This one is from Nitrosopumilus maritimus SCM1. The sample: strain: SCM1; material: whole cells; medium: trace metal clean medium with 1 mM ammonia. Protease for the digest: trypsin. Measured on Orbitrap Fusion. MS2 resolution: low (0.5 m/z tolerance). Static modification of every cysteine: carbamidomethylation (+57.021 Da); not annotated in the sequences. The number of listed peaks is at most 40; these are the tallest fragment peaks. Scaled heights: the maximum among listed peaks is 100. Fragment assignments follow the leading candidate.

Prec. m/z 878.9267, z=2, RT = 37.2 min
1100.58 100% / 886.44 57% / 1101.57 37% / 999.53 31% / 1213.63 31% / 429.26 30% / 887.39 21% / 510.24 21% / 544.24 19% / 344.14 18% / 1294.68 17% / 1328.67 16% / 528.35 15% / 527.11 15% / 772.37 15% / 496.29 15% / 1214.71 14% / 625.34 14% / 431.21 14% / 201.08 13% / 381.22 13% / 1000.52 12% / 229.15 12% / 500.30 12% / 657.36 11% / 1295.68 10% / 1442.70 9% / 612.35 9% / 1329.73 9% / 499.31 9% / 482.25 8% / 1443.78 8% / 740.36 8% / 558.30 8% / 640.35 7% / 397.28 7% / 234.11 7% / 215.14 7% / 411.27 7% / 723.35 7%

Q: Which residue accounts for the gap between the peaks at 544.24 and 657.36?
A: The spacing comes out at 113.12. That corresponds to leucine or isoleucine (L/I), residue mass 113.08.

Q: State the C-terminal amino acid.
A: The residue is lysine (K).

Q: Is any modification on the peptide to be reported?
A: No, none to report.

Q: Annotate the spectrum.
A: y9 at 1100.58, y7 at 886.44, y9 iso1 at 1101.57, y8 at 999.53, y10 at 1213.63, b4 at 429.26, y7 iso1 at 887.39, b5 at 544.24, y11 at 1328.67, b5-17 at 527.11, y6 at 772.37, y4 at 496.29, y10 iso1 at 1214.71, y5 at 625.34, b2 at 201.08, y3 at 381.22, y8 iso1 at 1000.52, y8^2 at 500.30, b6 at 657.36, y12 at 1442.70, y11 iso1 at 1329.73, y12 iso1 at 1443.78, b7-18 at 740.36, b6-17 at 640.35, y2 at 234.11, b4-18 at 411.27

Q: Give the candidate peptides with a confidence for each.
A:
1. LSNNDITINFEDFSK (0.99)

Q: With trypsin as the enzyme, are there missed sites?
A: None present.

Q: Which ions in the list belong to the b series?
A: b2, b4, b5 and b6.

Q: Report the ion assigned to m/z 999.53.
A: What appears at m/z 999.53 is y8, namely the last 8 residues (INFEDFSK), charge 1+.